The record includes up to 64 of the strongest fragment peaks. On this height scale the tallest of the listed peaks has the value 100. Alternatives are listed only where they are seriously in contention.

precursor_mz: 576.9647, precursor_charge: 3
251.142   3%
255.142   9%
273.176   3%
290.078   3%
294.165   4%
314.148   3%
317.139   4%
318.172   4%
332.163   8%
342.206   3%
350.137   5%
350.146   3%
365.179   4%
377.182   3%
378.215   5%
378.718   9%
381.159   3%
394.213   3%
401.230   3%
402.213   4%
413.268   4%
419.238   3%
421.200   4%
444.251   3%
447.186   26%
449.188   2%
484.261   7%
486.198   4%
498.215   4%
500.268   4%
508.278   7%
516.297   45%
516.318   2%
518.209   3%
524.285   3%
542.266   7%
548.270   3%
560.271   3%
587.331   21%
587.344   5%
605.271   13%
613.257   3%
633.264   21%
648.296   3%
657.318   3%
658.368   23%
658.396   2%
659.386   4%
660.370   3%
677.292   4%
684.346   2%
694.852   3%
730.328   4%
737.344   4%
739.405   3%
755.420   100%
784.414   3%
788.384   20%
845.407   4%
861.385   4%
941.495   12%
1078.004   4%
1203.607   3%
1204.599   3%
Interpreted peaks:
  419.238 y3 +FPR
  516.297 y4 +P
  587.331 y5 +A
  294.165 y5++
  658.368 y6 +A
  755.420 y7 +P
  378.215 y7++
  941.495 y8 +W
  1203.607 y10 +FD
  342.206 b3 +LDI
  788.384 b7
  255.142 y2-NH3
  401.230 y3-H2O
  402.213 y3-NH3
  508.278 b5-H2O
  314.148 internal PSF-H2O
  332.163 internal PSF
  350.137 internal SFD
  447.186 internal PSFD
  633.264 internal PSFDW
Assignment: LDIPSFDWPAAPFPR
Confidence in the match: very high
Modified residues: none
Molecular formula: C84H117N19O21
Calculated monoisotopic mass: 1727.8671 Da
Precursor error: +3.0 ppm
Matched intensity: 66%
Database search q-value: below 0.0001
Measured neutral mass: 1727.872 Da
Residues the ladder does not order: L1-I3, P4-S5, F6-D7, F13-R15

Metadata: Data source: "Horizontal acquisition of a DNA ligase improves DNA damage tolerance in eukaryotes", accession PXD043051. Sample source (organism): Adineta vaga. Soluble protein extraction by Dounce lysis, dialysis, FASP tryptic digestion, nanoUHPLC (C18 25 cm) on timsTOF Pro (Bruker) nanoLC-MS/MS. Conditions of this sample: material: whole animal soluble protein extract. The digestion used trypsin. Instrument | timsTOF Pro.